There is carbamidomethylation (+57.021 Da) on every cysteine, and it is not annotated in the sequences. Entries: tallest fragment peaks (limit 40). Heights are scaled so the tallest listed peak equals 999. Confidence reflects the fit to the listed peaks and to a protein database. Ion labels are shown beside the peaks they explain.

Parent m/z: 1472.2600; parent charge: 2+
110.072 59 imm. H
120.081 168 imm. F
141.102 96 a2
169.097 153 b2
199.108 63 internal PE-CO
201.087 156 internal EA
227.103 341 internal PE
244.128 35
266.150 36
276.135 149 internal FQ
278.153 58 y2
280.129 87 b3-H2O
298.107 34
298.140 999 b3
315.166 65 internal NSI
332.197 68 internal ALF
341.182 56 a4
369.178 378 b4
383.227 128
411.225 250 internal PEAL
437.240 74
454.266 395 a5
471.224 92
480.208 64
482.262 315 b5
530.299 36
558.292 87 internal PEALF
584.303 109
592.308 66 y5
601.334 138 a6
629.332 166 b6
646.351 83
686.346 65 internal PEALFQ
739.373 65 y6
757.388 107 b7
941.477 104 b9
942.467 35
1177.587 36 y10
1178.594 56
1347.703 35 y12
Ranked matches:
  APEALFQPSVLGLESGGIHVTTFNSIMK - 90%
Elemental formula: C133H211N33O40S; Error: -5.3 ppm; Matched intensity: 86%; Backbone bonds with an ion: 12 of 27; Observed mass: 2942.505 Da; Order taken from the database: A1-P2, P8-S9, V10-G16, G17-I18, H19-T22, N24-I26, M27-K28

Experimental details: The material is from Neurospora crassa. Digestion protease: trypsin. Instrument of acquisition: Q Exactive.